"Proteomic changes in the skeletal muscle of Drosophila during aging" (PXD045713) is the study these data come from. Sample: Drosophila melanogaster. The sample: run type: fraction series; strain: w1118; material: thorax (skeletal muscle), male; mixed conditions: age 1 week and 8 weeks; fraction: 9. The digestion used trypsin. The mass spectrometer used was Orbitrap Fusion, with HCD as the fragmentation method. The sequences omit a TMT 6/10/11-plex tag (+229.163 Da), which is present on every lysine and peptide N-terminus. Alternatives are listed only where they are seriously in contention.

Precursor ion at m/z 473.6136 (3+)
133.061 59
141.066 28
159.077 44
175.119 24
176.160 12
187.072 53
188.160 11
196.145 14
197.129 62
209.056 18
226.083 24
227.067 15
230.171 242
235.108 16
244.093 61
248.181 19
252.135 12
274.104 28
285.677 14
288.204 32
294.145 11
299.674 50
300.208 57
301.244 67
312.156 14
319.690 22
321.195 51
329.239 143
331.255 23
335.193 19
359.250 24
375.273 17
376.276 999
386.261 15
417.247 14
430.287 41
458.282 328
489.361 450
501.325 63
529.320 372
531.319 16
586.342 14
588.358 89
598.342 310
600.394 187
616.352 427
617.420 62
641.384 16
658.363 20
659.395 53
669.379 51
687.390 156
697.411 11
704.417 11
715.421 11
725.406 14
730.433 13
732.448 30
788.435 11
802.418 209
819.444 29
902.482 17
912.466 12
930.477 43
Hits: {"VEASADQLK": "near certain, 99%"}
Elemental formula: C56[13C]8H109N13[15N]2O20
Calculated monoisotopic mass: 1417.8182 Da
Precursor error: +0.5 ppm
Intensity explained: 86%
Bonds covered: 8 of 8
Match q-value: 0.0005
Precursor neutral mass: 1417.819 Da
Residues the ladder does not order: none
Fragment matches: 376.276: y1; 489.361: y2; 617.420: y3; 732.448: y4; 329.239: b1; 458.282: b2; 529.320: b3; 616.352: b4; 687.390: b5; 802.418: b6; 930.477: b7; 359.250: y1-NH3; 600.394: y3-NH3; 715.421: y4-NH3; 598.342: b4-H2O; 669.379: b5-H2O; 912.466: b7-H2O; 301.244: a1; 430.287: a2; 501.325: a3; 588.358: a4; 659.395: a5; 902.482: a7; 141.066: internal-AS-H2O; 159.077: internal-AS; 187.072: internal-AD; 244.093: internal-DQ; 274.104: internal-SAD; 230.171: cleaved tag